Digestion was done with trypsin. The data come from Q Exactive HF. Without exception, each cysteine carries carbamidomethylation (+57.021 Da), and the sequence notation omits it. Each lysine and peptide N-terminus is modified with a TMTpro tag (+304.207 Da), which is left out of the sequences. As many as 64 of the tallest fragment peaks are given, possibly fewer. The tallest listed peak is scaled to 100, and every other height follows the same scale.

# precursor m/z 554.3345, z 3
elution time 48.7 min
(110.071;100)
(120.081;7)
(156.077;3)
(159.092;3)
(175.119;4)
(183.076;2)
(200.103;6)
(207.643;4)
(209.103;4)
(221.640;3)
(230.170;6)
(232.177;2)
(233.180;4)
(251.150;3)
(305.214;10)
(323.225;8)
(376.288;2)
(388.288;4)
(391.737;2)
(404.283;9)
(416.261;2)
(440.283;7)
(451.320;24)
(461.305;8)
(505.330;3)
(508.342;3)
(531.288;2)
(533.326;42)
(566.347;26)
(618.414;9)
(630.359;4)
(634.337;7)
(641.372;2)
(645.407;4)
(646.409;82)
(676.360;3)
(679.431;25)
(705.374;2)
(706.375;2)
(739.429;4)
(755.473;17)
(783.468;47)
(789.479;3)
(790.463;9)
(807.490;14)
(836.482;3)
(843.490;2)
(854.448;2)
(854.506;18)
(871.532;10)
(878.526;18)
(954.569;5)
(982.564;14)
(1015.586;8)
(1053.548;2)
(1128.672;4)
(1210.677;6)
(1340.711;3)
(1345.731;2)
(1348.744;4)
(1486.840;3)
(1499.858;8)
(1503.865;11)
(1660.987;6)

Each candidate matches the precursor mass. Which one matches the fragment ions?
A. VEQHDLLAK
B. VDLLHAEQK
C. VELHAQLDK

Chosen: C (VELHAQLDK).

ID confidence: firm
Fragment ions: 451.320 [y1]; 566.347 [y2]; 679.431 [y3]; 807.490 [y4]; 878.526 [y5]; 1015.586 [y6]; 1128.672 [y7]; 404.283 [b1]; 533.326 [b2]; 646.409 [b3]; 783.468 [b4]; 854.506 [b5]; 982.564 [b6]; 1210.677 [b8]; 789.479 [y4-H2O]; 790.463 [y4-NH3]; 376.288 [a1]; 505.330 [a2]; 618.414 [a3]; 755.473 [a4]; 954.569 [a6]; 1660.987 [prec]; 200.103 [int(AQ)]; 209.103 [int(HA)]; 251.150 [int(LH)]; 110.071 [imm(H)]; 305.214 [intact tag]